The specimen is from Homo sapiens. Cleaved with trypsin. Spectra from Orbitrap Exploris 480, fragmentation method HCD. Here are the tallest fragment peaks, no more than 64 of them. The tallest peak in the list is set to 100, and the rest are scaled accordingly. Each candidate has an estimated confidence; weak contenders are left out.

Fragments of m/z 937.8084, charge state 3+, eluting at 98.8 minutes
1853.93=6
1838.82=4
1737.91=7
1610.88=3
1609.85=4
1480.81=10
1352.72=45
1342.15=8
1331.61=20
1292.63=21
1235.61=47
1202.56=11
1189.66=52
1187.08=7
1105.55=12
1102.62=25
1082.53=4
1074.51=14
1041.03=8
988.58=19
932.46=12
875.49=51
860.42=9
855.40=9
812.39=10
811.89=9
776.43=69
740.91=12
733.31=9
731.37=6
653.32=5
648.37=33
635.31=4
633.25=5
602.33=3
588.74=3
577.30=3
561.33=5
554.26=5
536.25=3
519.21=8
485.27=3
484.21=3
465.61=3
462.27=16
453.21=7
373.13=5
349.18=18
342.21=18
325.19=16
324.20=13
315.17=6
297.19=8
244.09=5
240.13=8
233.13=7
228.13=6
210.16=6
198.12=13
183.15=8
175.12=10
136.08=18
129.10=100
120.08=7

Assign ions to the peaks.
y1 +R 175.12, y3 +SS 349.18, y4 +L 462.27, y5 +V 561.33, y6 +S 648.37, y7 +Q 776.43, y8 +V 875.49, y9 +L 988.58, y10 +N 1102.62, y11 +S 1189.66, y12 +Y 1352.72, y13 +K 1480.81, y13++ 740.91, y14 +E 1609.85, y15 +Q 1737.91, y18++ +EVD 1041.03, y19++ +E 1105.55, y20++ +Y 1187.08, y21++ +P 1235.61, y22++ +N 1292.63, y23++ +V 1342.15, b3 +KVN 342.21, b5 +PY 602.33, b6 +E 731.37, b7 +E 860.42, b9 +VD 1074.51, b10 +Q 1202.56, b11 +E 1331.61, b13++ +KY 811.89, b14++ +S 855.40, b18++ 1082.53, b2-H2O 210.16, b3-H2O 324.20, b3-NH3 325.19, internal NL 228.13, internal DQ 244.09, internal SNL 315.17, internal DQE 373.13, internal PYEE 519.21, internal PYEEVD 733.31, immonium Y 136.08, b13++ iso1 812.39

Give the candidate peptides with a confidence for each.
KVNPYEEVDQEKYSNLVQSVLSSR
Conf.: 99%

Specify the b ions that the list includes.
b3, b5, b6, b7, b9, b10, b11, b13, b14 and b18.

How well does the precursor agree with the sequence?
Theory gives m/z 937.8102; the error is then -1.9 ppm.

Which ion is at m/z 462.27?
The identity of the m/z 462.27 peak is y4: the last 4 residues (LSSR), charge 1+.